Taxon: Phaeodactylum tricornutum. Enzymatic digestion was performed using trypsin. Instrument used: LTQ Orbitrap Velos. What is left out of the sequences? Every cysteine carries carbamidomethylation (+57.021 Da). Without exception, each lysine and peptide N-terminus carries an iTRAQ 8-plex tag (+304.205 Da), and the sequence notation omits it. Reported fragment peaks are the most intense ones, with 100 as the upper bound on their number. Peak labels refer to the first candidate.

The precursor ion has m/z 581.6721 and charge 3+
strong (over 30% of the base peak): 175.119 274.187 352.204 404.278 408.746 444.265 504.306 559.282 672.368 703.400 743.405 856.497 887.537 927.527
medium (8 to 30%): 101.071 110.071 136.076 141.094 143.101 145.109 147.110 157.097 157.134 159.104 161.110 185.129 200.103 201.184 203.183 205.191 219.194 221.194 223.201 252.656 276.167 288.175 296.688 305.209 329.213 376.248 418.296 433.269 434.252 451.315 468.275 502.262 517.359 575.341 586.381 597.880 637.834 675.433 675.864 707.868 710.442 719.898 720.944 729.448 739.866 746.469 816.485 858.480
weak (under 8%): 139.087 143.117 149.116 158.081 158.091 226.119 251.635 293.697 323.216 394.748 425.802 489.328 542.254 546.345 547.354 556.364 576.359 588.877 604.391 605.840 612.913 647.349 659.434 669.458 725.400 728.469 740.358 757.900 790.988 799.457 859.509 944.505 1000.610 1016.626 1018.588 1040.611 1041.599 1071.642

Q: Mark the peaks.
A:
- y1 +R, 175.119
- y2 +T, 276.167
- y4 +PE, 502.262
- y4++, 251.635
- y5 +G, 559.282
- y6 +L, 672.368
- y7 +A, 743.405
- y8 +L, 856.497
- y9 +A, 927.527
- y10 +I, 1040.611
- b1 +A, 376.248
- b2 +Q, 504.306
- b3 +A, 575.341
- b4 +Q, 703.400
- b5 +I, 816.485
- b6 +A, 887.537
- b7 +L, 1000.610
- b8 +A, 1071.642
- y1-NH3, 158.091
- y5-NH3, 542.254
- y7-H2O, 725.400
- y13-NH3++, 675.864
- b5-NH3, 799.457
- a3, 547.354
- imm Q, 101.071

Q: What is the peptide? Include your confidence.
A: AQAQIALALGPETR - 0.99

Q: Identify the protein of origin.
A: Stalled ribosome sensor GCN1-like HEAT repeats region domain-containing protein (PTTT1_LOCUS16449, A0A8J9T3B6), residues 225 to 238.

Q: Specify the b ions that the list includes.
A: b1, b2, b3, b4, b5, b6, b7 and b8.

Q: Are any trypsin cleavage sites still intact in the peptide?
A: There are none.